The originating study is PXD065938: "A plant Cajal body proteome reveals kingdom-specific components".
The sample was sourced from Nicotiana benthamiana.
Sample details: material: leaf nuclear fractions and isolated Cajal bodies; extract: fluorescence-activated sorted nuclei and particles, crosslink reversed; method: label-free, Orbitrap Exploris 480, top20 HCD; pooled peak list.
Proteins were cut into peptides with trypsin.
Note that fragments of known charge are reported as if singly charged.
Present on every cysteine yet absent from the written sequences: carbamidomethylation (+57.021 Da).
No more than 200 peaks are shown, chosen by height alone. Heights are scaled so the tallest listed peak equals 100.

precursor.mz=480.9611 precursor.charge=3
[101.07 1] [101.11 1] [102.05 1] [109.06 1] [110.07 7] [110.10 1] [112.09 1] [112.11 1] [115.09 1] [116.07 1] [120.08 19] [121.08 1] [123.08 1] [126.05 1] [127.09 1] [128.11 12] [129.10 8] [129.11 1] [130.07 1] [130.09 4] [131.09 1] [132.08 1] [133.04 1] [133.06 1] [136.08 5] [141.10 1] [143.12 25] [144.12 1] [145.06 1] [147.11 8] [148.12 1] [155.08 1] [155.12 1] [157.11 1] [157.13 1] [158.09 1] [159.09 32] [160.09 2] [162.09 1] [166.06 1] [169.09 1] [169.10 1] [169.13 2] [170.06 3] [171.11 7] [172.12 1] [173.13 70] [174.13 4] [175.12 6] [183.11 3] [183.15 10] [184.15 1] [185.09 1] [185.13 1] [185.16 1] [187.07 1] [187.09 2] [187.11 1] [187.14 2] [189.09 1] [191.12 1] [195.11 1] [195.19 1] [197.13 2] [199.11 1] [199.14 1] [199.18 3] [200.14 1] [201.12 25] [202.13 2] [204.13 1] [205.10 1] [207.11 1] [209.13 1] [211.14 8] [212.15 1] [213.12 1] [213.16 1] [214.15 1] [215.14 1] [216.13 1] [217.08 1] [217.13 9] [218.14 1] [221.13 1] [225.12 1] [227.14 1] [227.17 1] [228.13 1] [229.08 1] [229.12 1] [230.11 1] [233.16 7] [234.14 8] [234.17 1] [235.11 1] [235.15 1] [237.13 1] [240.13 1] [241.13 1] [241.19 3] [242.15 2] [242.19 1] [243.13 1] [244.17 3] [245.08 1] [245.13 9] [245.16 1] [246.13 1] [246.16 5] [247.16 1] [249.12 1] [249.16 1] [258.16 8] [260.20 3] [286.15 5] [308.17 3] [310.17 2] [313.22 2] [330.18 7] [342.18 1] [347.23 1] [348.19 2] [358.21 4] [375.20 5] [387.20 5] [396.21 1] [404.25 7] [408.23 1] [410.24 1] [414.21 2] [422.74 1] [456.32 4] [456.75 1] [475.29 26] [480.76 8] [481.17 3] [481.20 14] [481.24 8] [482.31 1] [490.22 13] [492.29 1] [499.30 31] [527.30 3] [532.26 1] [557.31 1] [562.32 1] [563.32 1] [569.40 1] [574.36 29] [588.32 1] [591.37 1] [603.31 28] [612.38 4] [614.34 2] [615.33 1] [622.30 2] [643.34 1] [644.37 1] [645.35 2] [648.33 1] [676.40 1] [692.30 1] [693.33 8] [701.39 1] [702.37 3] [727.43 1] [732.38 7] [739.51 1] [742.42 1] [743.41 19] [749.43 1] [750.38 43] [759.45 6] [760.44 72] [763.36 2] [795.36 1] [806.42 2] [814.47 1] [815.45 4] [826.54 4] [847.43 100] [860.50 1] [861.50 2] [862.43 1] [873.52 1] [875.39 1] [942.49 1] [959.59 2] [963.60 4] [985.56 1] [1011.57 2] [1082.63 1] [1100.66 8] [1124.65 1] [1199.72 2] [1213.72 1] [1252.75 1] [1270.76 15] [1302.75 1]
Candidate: GIAVHHSGLLPVIK, 99%
Monoisotopic mass: 1439.8613 Da
Error: +0.1 ppm
Share of listed intensity explained: 15%
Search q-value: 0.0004
Neutral mass: 1439.861 Da
Peaks accounted for: 101.11 [Imm-K] | 110.07 [Imm-H] | 129.10 [y(1)-H2O] | 130.09 [y(1)-NH3] | 131.09 [y(1)-NH3 isotope] | 143.12 [a(2)] | 144.12 [a(2) isotope] | 147.11 [y(1)] | 148.12 [y(1) isotope] | 171.11 [b(2)] | 172.12 [b(2) isotope] | 214.15 [a(3)] | 242.15 [b(3)] | 242.19 [y(2)-H2O] | 260.20 [y(2)] | 308.17 [b(6)^2+] | 456.32 [y(4)] | 475.29 [precursor-NH3^3+] | 569.40 [y(5)] | 615.33 [b(6)] | 702.37 [b(7)] | 739.51 [y(7)] | 826.54 [y(8)] | 963.60 [y(9)] | 985.56 [b(10)] | 1100.66 [y(10)] | 1199.72 [y(11)] | 1252.75 [y(12)-H2O] | 1270.76 [y(12)]